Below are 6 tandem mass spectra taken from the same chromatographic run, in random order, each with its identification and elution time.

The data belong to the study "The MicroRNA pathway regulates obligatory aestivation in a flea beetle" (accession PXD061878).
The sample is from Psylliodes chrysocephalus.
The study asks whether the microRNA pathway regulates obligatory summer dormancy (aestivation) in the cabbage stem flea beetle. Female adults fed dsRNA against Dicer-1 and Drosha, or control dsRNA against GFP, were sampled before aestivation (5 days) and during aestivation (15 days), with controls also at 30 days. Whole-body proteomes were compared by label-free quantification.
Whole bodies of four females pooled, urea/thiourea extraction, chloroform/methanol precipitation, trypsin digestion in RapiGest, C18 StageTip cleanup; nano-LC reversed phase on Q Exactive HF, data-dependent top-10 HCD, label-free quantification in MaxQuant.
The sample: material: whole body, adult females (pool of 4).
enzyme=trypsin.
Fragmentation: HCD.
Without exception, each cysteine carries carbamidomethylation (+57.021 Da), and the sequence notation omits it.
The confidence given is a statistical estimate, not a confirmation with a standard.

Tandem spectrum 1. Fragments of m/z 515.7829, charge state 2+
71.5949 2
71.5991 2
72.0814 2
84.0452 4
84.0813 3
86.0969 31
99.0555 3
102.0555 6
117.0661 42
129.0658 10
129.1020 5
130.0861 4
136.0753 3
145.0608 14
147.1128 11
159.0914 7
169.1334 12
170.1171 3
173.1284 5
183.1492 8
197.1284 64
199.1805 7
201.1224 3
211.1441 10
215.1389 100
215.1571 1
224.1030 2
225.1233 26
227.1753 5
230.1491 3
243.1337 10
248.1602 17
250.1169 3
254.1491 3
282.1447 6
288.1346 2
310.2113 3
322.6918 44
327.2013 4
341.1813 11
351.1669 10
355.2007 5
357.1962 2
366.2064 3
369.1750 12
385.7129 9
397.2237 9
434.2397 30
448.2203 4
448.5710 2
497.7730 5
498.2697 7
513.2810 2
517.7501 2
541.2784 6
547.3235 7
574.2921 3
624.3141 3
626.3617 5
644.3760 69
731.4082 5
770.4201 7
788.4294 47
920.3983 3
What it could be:
1. EIGSPLWTK, secure, 99%
Interpreted peaks: 215.1389 is a2, 644.3760 is y5, 788.4294 is y7, 322.6918 is y5 2+, 117.0661 is int GS-CO, 86.0969 is L/I immonium, 434.2397 is y3, 225.1233 is b2-H2O, 248.1602 is y2, 145.0608 is int GS, 369.1750 is b4-H2O, 147.1128 is y1, 243.1337 is b2, 211.1441 is int PL, 397.2237 is int PLW, 385.7129 is y7-H2O 2+, 183.1492 is int PL-CO, 547.3235 is y4, 498.2697 is int PLWT, 159.0914 is W immonium, 770.4201 is y7-H2O, 102.0555 is a1, 282.1447 is b3-H2O, 731.4082 is y6, 626.3617 is y5-H2O, 129.1020 is y1-H2O, 130.0861 is y1-NH3, 84.0452 is E-H2O immonium, 366.2064 is y6 2+, 84.0813 is K-NH3 immonium, 230.1491 is y2-H2O, 288.1346 is int WT
RT (min): 37.3

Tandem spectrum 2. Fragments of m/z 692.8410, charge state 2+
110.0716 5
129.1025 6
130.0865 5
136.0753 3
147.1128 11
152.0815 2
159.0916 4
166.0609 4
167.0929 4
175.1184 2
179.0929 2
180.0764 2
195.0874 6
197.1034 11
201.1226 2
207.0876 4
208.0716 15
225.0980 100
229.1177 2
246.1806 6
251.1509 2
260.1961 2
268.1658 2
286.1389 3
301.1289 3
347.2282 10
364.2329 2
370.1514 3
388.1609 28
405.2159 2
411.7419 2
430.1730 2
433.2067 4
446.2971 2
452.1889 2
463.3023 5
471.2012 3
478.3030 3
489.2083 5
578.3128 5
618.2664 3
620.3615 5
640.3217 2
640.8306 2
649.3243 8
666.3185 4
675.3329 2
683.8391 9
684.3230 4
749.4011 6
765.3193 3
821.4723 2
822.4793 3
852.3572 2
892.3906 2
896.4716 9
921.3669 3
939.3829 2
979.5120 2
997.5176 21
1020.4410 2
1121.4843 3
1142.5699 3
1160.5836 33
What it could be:
1. SHYTFESSVTVK, secure, 99%
Interpreted peaks: 225.0980 is b2, 1160.5836 is y10, 388.1609 is b3, 997.5176 is y9, 197.1034 is a2, 147.1128 is y1, 347.2282 is y3, 683.8391 is precursor-H2O 2+, 896.4716 is y8, 649.3243 is y11 2+, 129.1025 is y1-H2O, 246.1806 is y2, 749.4011 is y7, 110.0716 is H immonium, 620.3615 is y6, 130.0865 is y1-NH3, 489.2083 is b4, 207.0876 is b2-H2O, 684.3230 is precursor-NH3 2+, 471.2012 is b4-H2O, 1142.5699 is y10-H2O, 921.3669 is b8-H2O, 765.3193 is b6, 370.1514 is b3-H2O, 1121.4843 is b10-H2O, 136.0753 is Y immonium, 618.2664 is b5-H2O, 301.1289 is int HY, 446.2971 is y4, 1020.4410 is b9-H2O, 939.3829 is b8, 979.5120 is y9-H2O, 852.3572 is b7, 201.1226 is int VT, 640.3217 is y11-H2O 2+
RT (min): 23.5

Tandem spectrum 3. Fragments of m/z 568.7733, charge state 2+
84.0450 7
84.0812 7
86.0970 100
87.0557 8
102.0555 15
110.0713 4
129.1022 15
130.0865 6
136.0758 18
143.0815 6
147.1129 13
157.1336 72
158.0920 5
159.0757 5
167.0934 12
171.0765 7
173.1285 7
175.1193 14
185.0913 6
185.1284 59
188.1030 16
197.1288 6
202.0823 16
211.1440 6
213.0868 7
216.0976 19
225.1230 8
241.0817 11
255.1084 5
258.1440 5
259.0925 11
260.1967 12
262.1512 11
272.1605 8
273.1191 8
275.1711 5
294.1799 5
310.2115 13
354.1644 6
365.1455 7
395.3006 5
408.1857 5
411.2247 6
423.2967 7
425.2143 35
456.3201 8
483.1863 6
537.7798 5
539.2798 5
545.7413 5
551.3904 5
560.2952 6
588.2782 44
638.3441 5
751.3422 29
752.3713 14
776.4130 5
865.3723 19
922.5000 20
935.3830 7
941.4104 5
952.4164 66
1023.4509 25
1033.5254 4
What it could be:
1. LASNYYYSR, secure, 99%
Interpreted peaks: 86.0970 is L/I immonium, 157.1336 is a2, 952.4164 is y7, 185.1284 is b2, 588.2782 is y4, 425.2143 is y3, 751.3422 is y5, 1023.4509 is y8, 136.0758 is Y immonium, 202.0823 is int SN, 175.1193 is y1, 262.1512 is y2, 87.0557 is N immonium, 273.1191 is int ASN, 272.1605 is b3, 935.3830 is y7-NH3, 365.1455 is int SNY, 159.0757 is int AS, 158.0920 is y1-NH3, 408.1857 is y3-NH3, 255.1084 is int ASN-H2O
RT (min): 22.0

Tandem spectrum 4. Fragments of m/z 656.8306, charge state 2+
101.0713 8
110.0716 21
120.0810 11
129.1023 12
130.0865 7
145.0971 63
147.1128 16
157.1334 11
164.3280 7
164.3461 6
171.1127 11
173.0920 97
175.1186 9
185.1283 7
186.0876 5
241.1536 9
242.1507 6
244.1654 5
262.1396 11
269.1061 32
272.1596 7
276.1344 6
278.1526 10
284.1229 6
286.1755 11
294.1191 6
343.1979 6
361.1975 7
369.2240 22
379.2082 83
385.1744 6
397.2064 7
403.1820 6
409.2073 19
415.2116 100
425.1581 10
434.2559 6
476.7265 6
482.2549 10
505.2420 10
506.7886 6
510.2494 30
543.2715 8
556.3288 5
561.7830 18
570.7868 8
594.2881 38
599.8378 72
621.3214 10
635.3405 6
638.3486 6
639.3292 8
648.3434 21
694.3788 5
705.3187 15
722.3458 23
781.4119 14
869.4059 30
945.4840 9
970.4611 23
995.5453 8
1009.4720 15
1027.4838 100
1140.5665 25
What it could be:
1. TAIGTFQGQFDK, secure, 99%
Interpreted peaks: 1027.4838 is y9, 173.0920 is b2, 145.0971 is a2, 594.2881 is y5, 869.4059 is y7, 1140.5665 is y10, 722.3458 is y6, 970.4611 is y8, 409.2073 is y3, 561.7830 is y10-H2O 2+, 147.1128 is y1, 1009.4720 is y9-H2O, 705.3187 is y6-NH3, 129.1023 is y1-H2O, 286.1755 is b3, 120.0810 is F immonium, 157.1334 is int AI-CO, 262.1396 is y2, 171.1127 is int IG, 505.2420 is y9-H2O 2+, 101.0713 is Q immonium, 570.7868 is y10 2+, 272.1596 is int IGT, 185.1283 is int AI, 130.0865 is y1-NH3, 242.1507 is int AIG, 343.1979 is b4, 476.7265 is y8-H2O 2+, 276.1344 is int FQ, 186.0876 is int QG
RT (min): 35.1

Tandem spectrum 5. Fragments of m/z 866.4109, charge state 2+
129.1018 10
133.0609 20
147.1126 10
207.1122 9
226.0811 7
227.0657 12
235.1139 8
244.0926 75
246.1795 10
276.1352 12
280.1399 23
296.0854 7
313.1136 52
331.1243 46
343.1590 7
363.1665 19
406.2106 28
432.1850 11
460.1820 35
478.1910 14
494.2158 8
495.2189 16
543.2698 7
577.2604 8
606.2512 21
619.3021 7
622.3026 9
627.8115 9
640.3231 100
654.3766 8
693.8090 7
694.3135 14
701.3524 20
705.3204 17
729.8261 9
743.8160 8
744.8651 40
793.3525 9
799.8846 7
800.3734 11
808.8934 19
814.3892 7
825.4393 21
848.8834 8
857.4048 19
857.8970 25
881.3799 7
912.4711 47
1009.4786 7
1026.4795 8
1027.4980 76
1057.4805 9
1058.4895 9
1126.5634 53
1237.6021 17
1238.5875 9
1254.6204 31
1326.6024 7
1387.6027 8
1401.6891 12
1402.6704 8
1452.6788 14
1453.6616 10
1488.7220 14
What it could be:
1. DQSFQVDSGKPHCVK, secure, 99%
Interpreted peaks: 640.3231 is y5, 1027.4980 is y9, 244.0926 is b2, 1126.5634 is y10, 313.1136 is b3-H2O, 912.4711 is y8, 331.1243 is b3, 744.8651 is y13 2+, 460.1820 is b4-H2O, 1254.6204 is y11, 406.2106 is y3, 857.8970 is precursor-NH3 2+, 825.4393 is y7, 606.2512 is b5, 701.3524 is y12 2+, 363.1665 is int QSF, 808.8934 is y14 2+, 857.4048 is precursor-H2O 2+, 705.3204 is b6, 1237.6021 is y11-NH3, 1488.7220 is y13, 478.1910 is b4, 1401.6891 is y12, 227.0657 is b2-NH3, 276.1352 is int FQ, 800.3734 is y14-NH3 2+, 246.1795 is y2, 129.1018 is y1-H2O, 147.1126 is y1, 793.3525 is b14 2+, 627.8115 is y11 2+, 494.2158 is int PHCV, 743.8160 is b13 2+, 619.3021 is y11-NH3 2+, 343.1590 is int QVD, 799.8846 is y14-H2O 2+, 1009.4786 is y9-H2O, 543.2698 is y4, 1326.6024 is b12, 226.0811 is b2-H2O
RT (min): 16.6

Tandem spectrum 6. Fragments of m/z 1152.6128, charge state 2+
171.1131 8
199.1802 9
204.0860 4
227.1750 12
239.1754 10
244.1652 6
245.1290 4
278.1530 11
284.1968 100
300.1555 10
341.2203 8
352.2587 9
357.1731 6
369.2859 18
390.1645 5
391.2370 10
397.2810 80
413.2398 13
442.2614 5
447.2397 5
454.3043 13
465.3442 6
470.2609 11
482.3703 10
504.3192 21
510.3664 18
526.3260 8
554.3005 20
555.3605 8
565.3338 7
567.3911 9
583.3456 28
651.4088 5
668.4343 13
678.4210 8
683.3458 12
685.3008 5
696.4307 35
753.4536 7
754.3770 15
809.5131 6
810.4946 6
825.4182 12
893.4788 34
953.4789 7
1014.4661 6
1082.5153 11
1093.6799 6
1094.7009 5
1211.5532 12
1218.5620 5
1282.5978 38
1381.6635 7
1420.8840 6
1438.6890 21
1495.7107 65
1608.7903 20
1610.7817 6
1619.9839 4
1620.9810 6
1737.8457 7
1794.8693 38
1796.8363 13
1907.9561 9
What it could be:
1. GIILIGEIGGVAEEQAAEYLMK, secure, 99%
Interpreted peaks: 284.1968 is b3, 397.2810 is b4, 1495.7107 is y14, 1282.5978 is y11, 1794.8693 is y17, 696.4307 is b7, 1438.6890 is y13, 554.3005 is y4, 1608.7903 is y15, 510.3664 is b5, 369.2859 is a4, 754.3770 is y6, 668.4343 is a7, 413.2398 is int LIGE, 1211.5532 is y10, 683.3458 is y5, 825.4182 is y7, 227.1750 is int II, 278.1530 is y2, 1082.5153 is y9, 482.3703 is a5, 300.1555 is int IGE, 391.2370 is y3, 1907.9561 is y18, 199.1802 is int II-CO, 567.3911 is b6, 678.4210 is b7-H2O, 171.1131 is b2, 953.4789 is y8, 1737.8457 is y16, 1381.6635 is y12, 809.5131 is b8
RT (min): 83.2